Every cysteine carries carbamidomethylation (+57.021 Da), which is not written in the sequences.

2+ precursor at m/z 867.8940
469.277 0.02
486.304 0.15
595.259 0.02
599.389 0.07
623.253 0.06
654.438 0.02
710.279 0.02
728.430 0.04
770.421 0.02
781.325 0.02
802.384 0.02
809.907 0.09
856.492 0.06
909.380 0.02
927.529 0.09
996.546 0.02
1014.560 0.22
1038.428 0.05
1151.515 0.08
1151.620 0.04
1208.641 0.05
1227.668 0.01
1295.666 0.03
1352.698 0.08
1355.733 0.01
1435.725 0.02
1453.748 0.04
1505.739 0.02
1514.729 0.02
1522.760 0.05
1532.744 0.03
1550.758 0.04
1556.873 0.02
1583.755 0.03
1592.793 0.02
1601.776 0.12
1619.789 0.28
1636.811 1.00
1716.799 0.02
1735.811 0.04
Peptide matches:
- NS[Phospho]TGSGHSAQELPTIR [moderate, 80%]
- NST[Phospho]GSGHSAQELPTIR [very weak, 15%]
Same sequence; the site is what is uncertain.
From protein: Unconventional prefoldin RPB5 interactor 1 (URI1, O94763) | Protein positions: 371-386 | Observed mass: 1733.773 Da
Peak identities, taking the likeliest candidate:
  486.304 y4+
  599.389 y5+
  728.430 y6+
  856.492 y7+
  927.529 y8+
  1014.560 y9+
  1151.620 y10+
  1208.641 y11+
  1295.666 y12+
  1352.698 y13+
  1453.748 y14+
  469.277 y4-NH3+
  996.546 y9-H2O+
  1435.725 y14-H2O+
  1522.760 y15-H3PO4+
  623.253 b7-H3PO4+
  781.325 b9-H3PO4+
  909.380 b10-H3PO4+
  1038.428 b11-H3PO4+
  1151.515 b12-H3PO4+

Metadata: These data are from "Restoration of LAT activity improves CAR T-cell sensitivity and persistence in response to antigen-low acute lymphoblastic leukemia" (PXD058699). The biological material was derived from Homo sapiens. The digest was prepared with trypsin. Spectra were acquired on Q Exactive HF-X. Fragments with a clear isotope pattern were recalculated as singly charged ions.